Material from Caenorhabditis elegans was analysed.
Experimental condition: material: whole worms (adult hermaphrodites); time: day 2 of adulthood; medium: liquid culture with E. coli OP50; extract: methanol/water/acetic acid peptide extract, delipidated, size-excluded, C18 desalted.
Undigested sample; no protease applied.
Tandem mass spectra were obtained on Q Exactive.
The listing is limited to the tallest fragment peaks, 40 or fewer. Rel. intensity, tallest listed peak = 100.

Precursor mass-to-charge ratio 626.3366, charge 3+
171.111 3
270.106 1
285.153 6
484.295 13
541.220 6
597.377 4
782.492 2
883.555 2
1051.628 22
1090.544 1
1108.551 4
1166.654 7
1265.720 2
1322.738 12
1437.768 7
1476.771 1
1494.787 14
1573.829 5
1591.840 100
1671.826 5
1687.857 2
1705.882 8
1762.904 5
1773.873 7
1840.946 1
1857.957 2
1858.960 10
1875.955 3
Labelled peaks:
171.11: b2
285.15: b3
Leading candidate: LGNPGDGVDPATGKLPGGRV
Probability correct: 0.60
Neutral mass: 1875.988 Da